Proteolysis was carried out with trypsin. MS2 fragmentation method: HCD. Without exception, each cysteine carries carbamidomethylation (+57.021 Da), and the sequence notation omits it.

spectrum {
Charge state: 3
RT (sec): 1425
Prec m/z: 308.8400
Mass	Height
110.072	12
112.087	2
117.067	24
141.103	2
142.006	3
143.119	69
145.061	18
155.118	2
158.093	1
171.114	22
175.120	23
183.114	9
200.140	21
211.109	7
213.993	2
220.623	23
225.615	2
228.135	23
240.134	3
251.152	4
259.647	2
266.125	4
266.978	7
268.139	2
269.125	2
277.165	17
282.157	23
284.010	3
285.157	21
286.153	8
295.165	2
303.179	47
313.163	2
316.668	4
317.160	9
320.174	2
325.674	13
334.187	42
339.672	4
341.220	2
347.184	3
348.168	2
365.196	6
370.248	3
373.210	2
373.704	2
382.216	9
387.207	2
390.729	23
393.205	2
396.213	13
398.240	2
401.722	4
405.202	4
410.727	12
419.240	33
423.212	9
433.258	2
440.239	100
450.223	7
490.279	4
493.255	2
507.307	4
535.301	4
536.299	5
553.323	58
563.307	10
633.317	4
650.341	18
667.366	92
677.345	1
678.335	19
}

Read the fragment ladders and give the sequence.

Neutral mass 923.498 Da (precursor m/z 308.8400, 3+).

y ions, from the C-terminus, starting at water plus a proton (19.018):
y1 175.120: +156.102 = R
y2 303.179: +128.059 = Q
y3 440.239: +137.060 = H
y4 553.323: +113.084 = L/I
y5 667.366: +114.043 = N
Whole peptide (MH+) minus the last y ion: 257.14 = a gap that fits E + K, or R + T (order open)

These steps get as far as [gap 257.14]NLHQR, leaving the gaps open. I and L are not distinguished.

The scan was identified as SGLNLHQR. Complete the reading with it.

- SGL: calculated 257.138, observed 257.14
Whole peptide: calculated 923.494 Da, measured 923.498.

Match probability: 0.99
Peak annotations: 440.24 is y3 | 667.37 is y5 | 143.12 is int. GL-28 | 553.32 is y4 | 303.18 is y2 | 334.19 is y5^2+ | 419.24 is y7^2+ | 117.07 is a2 | 220.62 is y3^2+ | 175.12 is y1 | 390.73 is y6^2+ | 228.14 is int. LN | 171.11 is int. GL | 200.14 is int. LN-28 | 285.16 is int. GLN | 650.34 is y5-17 | 145.06 is b2 | 277.17 is y4^2+ | 325.67 is y5-17^2+ | 410.73 is y7-17^2+ | 110.07 is imm H | 382.22 is y6-17^2+ | 423.21 is y3-17 | 286.15 is y2-17 | 365.20 is int. NLH | 536.30 is y4-17 | 251.15 is int. LH | 266.13 is int. HQ | 240.13 is b3-18 | 112.09 is imm R-17 | 493.26 is int. NLHQ | 398.24 is int. GLNL | 341.22 is int. LNL | 158.09 is y1-17